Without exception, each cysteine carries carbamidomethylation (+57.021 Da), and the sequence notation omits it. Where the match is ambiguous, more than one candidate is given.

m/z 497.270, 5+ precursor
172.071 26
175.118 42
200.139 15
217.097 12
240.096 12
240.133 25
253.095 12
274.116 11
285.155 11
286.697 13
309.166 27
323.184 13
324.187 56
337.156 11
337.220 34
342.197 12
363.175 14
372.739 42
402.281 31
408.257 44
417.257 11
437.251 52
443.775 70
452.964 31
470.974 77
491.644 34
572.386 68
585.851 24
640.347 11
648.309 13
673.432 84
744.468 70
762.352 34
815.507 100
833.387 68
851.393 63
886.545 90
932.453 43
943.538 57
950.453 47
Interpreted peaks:
175.118  y1
402.281  y3
572.386  y5
286.697  y5++
673.432  y6
337.220  y6++
744.468  y7
372.739  y7++
815.507  y8
408.257  y8++
886.545  y9
443.775  y9++
585.851  y12++
851.393  b9
240.096  b2-H2O
648.309  b6-H2O
762.352  b8-H2O
833.387  b9-H2O
932.453  b10-H2O
172.071  internal GN
285.155  internal GNI
Ranking:
- EQASHLGGAVFSGAGNIAAATGLVKR | probable
Modifications: none | Calculated mass: 2481.3088 Da | Precursor neutral mass: 2481.314 Da | Order not fixed by the main ion series: E1-A9, V10-A14, G15-I17, G22-L23, V24-K25

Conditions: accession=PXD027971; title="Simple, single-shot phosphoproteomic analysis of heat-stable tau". The study's record names Macaca mulatta and Rattus norvegicus. The sample: material: dorsolateral prefrontal cortex; time: 25.3 years of age; age group: aged; extract: heat-stable fraction, total lysate (unenriched). The digest was prepared with trypsin. Instrument for these spectra: Q Exactive.